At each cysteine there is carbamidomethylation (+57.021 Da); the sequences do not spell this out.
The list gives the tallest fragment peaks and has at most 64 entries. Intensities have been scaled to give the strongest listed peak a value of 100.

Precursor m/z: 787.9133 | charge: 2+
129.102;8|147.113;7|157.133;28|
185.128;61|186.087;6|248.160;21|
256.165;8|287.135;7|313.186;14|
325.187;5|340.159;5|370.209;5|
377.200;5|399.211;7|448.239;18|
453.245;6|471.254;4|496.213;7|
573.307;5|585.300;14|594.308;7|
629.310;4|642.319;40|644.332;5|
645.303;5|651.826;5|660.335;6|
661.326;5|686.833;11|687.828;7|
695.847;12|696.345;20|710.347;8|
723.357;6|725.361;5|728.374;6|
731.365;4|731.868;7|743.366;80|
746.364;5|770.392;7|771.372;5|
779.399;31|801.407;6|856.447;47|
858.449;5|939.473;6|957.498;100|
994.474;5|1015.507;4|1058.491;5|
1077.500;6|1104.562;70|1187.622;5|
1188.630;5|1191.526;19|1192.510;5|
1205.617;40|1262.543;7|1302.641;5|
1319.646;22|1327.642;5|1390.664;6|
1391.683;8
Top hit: LAANTFTITGHAETK
P(correct): 99%
Other candidates: none close
PTMs: none | Calculated monoisotopic mass: 1573.8100 Da | Precursor error: +1.3 ppm | Explained intensity: 78% | Cleavages seen: 14 of 14 | Precursor neutral mass: 1573.812 Da
Peak assignments:
ion	m/z
y_1-H2O	129.10
y_1	147.11
a_2	157.13
b_2	185.13
internal-AN	186.09
y_2	248.16
b_3	256.17
internal-ANT	287.14
b_4	370.21
y_3	377.20
y_4	448.24
b_5-H2O	453.25
b_5	471.25
y_5	585.30
y_11-H2O²⁺	594.31
y_6	642.32
y_12-NH3²⁺	651.83
y_12²⁺	660.34
y_13-H2O²⁺	686.83
y_13²⁺	695.85
y_7-H2O	725.36
y_14²⁺	731.37
y_14²⁺ isotope	731.87
y_7	743.37
p-NH3²⁺	779.40
y_8	856.45
y_9-H2O	939.47
y_9	957.50
y_10	1104.56
y_11-H2O	1187.62
y_11-H2O isotope	1188.63
y_11	1205.62
y_12-NH3	1302.64
y_12	1319.65
b_13	1327.64

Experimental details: The sample analysed here came from Homo sapiens. Recorded for this sample: run type: fraction series; strain: HEK293; material: cells; fraction: 16. Dissociation method: HCD.